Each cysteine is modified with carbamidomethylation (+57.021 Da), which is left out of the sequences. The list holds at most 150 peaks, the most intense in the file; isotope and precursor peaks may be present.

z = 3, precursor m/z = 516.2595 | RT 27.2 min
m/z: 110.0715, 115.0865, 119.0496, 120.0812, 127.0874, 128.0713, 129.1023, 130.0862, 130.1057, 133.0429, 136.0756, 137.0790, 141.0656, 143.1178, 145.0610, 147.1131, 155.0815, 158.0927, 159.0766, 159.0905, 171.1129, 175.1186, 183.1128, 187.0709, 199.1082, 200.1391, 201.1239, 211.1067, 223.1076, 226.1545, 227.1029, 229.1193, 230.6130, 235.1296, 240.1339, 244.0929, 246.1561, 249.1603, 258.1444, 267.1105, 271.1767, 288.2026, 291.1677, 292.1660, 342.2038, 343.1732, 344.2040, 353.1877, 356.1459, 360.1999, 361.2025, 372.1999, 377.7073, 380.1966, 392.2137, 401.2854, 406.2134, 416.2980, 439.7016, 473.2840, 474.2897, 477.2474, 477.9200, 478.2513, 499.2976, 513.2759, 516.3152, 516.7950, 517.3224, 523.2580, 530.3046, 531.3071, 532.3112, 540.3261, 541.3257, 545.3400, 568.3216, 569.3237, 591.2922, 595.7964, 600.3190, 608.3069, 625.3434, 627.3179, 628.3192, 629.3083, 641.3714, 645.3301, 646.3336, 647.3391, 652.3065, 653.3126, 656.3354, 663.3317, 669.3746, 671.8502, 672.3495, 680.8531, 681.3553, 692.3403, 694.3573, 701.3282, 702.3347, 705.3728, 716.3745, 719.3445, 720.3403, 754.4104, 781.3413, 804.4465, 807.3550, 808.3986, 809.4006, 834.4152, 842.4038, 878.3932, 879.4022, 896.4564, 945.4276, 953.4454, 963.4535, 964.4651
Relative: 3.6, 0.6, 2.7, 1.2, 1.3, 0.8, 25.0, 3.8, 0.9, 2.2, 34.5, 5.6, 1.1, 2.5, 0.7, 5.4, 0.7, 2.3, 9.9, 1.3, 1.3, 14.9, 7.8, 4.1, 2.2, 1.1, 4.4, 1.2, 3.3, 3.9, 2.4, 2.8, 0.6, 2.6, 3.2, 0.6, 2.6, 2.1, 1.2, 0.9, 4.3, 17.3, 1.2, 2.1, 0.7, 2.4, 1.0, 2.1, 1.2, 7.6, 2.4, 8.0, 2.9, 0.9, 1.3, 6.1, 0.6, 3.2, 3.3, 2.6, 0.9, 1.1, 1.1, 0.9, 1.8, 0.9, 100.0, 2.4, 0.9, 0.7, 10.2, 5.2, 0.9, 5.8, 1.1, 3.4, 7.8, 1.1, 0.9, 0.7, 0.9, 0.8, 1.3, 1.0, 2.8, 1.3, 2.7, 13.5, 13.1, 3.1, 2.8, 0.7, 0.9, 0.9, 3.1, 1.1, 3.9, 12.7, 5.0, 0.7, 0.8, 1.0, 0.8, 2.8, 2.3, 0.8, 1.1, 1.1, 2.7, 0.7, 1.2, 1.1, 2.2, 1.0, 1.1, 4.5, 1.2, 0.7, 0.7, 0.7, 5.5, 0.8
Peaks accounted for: 288.2026 -> y2, 175.1186 -> y1, 680.8531 -> y11 2+, 159.0766 -> a2, 681.3553 -> y11 2+ 13C, 271.1767 -> y2-NH3, 187.0709 -> b2, 545.3400 -> y4, 416.2980 -> y3, 705.3728 -> y5, 158.0927 -> y1-NH3, 716.3745 -> y12 2+, 133.0429 -> immonium C(cam), 353.1877 -> y5 2+, 842.4038 -> b8, 671.8502 -> y11-H2O 2+, 477.9200 -> y12 3+, 200.1391 -> y3-NH3 2+, 834.4152 -> y6, 478.2513 -> y12 3+ 13C, 513.2759 -> b5, 595.7964 -> y9 2+, 244.0929 -> b3
Peptide call: DAGIREAECEKLR
Estimated probability: 99%
Alternative assignments: -
Modifications: only the fixed ones
Chemical formula: C62H107N21O23S
Monoisotopic mass: 1545.7569 Da
Mass error: -0.2 ppm
Matched intensity: 19%
Backbone bonds with an ion: 11 of 12
Observed mass: 1545.757 Da
Order not shown by the fragments: E6-A7
Probably mixed in: EVEPKPSSTNWGSK [z=3] - 147.1131 -> y1, 229.1193 -> b2, 291.1677 -> y3, 477.2474 -> y4, 591.2922 -> y5, 692.3403 -> y6, 963.4535 -> y9

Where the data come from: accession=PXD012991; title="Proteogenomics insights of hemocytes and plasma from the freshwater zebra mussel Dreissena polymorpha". Biological source: Dreissena polymorpha. The peptides result from digestion with trypsin. Measurements were performed with Q Exactive as the instrument.